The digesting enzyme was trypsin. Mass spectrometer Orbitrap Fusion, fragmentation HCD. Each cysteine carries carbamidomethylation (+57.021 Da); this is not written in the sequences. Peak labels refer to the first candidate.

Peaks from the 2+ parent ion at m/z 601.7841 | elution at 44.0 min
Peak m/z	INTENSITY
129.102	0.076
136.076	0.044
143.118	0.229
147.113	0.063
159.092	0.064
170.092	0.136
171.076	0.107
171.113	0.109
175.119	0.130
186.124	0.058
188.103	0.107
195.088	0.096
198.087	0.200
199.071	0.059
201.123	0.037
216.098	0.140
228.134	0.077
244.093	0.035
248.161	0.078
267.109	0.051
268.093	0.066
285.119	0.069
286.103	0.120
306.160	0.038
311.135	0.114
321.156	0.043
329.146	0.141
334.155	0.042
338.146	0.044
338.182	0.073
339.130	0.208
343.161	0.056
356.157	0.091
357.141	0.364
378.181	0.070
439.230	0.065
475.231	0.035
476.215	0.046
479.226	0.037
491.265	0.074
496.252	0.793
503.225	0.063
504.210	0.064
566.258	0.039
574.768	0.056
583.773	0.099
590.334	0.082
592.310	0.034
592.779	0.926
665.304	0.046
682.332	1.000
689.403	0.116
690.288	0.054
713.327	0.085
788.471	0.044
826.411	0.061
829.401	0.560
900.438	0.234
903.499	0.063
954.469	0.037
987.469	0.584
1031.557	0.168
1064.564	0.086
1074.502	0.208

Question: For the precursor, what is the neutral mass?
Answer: A neutral mass of 1201.554 Da follows from (m/z − 1.00728) × 2.

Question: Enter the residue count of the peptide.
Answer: It has 10 residues.

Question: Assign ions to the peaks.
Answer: 175.119 (y1 +R), 338.182 (y2 +Y), 439.230 (y3 +T), 496.252 (y4 +G), 682.332 (y5 +W), 829.401 (y6 +F), 900.438 (y7 +A), 987.469 (y8 +S), 1074.502 (y9 +S), 216.098 (b2 +QS), 321.156 (y2-NH3), 479.226 (y4-NH3), 665.304 (y5-NH3), 198.087 (b2-H2O), 199.071 (b2-NH3), 285.119 (b3-H2O), 286.103 (b3-NH3), 356.157 (b4-H2O), 357.141 (b4-NH3), 503.225 (b5-H2O), 504.210 (b5-NH3), 690.288 (b6-NH3), 188.103 (a2), 592.779 (parent-H2O++), 306.160 (int FW-CO), 334.155 (int FW), 136.076 (Y immonium), 159.092 (W immonium)

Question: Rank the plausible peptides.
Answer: QSSAFWGTYR - 99%
Another precursor seems to contribute: AVGADVVVLCAK/2 at m/z 601.33, with 147.113 (y1), 171.113 (b2), 228.134 (b3), 378.181 (y3), 491.265 (y4), 590.334 (y5), 689.403 (y6), 788.471 (y7), 903.499 (y8), 1031.557 (y10)